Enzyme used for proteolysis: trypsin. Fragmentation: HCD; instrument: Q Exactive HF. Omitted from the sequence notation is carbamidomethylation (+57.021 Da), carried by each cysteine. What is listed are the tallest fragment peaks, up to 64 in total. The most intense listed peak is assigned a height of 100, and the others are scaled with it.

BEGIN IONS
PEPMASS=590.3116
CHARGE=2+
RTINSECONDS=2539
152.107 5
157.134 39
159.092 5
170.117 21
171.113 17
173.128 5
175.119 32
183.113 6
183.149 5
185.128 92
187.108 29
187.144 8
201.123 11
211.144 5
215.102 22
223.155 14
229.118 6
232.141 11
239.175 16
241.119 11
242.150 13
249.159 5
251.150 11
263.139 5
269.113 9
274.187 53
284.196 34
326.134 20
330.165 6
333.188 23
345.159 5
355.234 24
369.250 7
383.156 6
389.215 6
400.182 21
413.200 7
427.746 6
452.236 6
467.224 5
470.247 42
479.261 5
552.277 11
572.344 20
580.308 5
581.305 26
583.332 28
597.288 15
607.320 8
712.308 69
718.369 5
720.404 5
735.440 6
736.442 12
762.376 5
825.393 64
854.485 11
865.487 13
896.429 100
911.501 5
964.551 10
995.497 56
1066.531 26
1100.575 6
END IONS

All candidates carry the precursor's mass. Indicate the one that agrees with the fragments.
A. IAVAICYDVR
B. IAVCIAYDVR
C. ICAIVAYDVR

IAVAICYDVR, option A. Ion matches (b and y): 13 for A, 9 for B and 6 for C.

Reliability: near certain, 99%
Annotation:
m/z 157.134: a2+
m/z 171.113: int(AV)
m/z 175.119: y1+
m/z 185.128: b2+
m/z 187.108: int(DV-CO)
m/z 215.102: int(DV)
m/z 242.150: int(AVA)
m/z 274.187: y2+
m/z 284.196: b3+
m/z 345.159: int(AIC)
m/z 355.234: b4+
m/z 389.215: y3+
m/z 413.200: y6++
m/z 552.277: y4+
m/z 581.305: precursor-H2O++
m/z 712.308: y5+
m/z 825.393: y6+
m/z 896.429: y7+
m/z 995.497: y8+
m/z 1066.531: y9+